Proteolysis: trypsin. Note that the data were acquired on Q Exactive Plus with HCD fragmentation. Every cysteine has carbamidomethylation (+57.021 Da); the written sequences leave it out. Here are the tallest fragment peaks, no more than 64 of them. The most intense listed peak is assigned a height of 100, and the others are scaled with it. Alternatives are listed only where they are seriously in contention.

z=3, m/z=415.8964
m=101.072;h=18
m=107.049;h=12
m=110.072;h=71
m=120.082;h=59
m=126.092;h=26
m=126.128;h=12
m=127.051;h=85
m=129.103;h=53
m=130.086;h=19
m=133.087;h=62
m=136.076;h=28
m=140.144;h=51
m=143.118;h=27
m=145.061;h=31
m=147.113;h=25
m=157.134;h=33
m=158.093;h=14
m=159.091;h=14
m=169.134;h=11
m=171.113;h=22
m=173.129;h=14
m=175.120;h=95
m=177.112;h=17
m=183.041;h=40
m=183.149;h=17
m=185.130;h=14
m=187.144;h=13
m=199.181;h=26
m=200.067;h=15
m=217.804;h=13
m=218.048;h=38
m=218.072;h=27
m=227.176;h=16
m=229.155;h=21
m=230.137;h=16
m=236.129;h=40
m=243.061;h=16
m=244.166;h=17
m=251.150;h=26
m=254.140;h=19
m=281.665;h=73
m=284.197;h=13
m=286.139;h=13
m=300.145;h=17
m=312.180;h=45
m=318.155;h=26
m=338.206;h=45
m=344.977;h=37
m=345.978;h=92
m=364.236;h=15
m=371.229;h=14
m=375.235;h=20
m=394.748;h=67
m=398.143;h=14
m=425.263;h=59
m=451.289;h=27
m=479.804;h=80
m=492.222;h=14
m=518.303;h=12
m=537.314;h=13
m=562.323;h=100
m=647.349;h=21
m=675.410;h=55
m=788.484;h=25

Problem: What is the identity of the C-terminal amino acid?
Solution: Lysine (K)

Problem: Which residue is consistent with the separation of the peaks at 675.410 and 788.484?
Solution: The residue matching the gap of 113.074 is leucine or isoleucine (L/I), residue mass 113.084.

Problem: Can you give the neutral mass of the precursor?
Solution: 1244.667 Da; that is (m/z − 1.00728) times 3.

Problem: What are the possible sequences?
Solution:
1) DGDLGLSTNIIK - 0.99

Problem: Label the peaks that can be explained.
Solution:
129.103	y1-H2O
130.086	y1-NH3
145.061	a2
147.113	y1
187.144	y3²⁺
244.166	y4²⁺
338.206	y6²⁺
394.748	y7²⁺
479.804	y9²⁺
537.314	y10²⁺
675.410	y6
788.484	y7

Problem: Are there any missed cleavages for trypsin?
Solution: Zero.

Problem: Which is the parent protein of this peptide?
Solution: Uncharacterized protein (Zm00014a_004863, A0A3L6FRX8), residues 24 to 35.